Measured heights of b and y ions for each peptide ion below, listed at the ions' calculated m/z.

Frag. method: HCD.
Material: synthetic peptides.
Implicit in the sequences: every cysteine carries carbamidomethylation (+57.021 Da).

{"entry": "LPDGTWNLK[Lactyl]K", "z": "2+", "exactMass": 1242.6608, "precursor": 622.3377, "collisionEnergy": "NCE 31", "ions": [[147.113,41,"y1"],[211.144,15,"b2"],[326.171,5,"b3"],[347.229,28,"y2"],[380.721,3,"y5^2"],[383.193,8,"b4"],[460.313,9,"y3"],[484.240,6,"b5"],[565.796,100,"y9^2"],[574.356,8,"y4"],[670.320,5,"b6"],[760.435,17,"y5"],[784.362,5,"b7"],[861.483,16,"y6"],[897.446,2,"b8"],[918.504,27,"y7"],[1033.531,44,"y8"],[1130.584,23,"y9"]]}

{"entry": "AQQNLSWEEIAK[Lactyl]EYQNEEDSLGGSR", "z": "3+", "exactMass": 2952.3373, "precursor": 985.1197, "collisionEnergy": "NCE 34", "ions": [[175.119,100,"y1"],[200.103,32,"b2"],[319.172,24,"y3"],[376.194,60,"y4"],[442.204,26,"b4"],[576.310,67,"y6"],[691.337,30,"y7"],[820.380,45,"y8"],[1063.465,81,"y10"],[1063.480,81,"y18^2"],[1191.524,51,"y11"],[1354.587,40,"y12"]]}

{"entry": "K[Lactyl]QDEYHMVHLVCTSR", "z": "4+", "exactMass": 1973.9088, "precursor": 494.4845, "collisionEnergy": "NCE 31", "ions": [[175.119,100,"y1"],[287.129,4,"b4^2"],[311.652,9,"y5^2"],[329.182,55,"b2"],[363.199,20,"y3"],[444.209,30,"b3"],[468.229,7,"y11^3"],[502.711,31,"b7^2"],[523.229,14,"y4"],[538.246,10,"b12^3"],[573.251,20,"b4"],[620.774,64,"b9^2"],[622.298,8,"y5"],[677.316,47,"b10^2"],[701.840,6,"y11^2"],[726.851,24,"b11^2"],[736.315,19,"b5"],[873.374,2,"b6"],[1103.483,14,"b8"]]}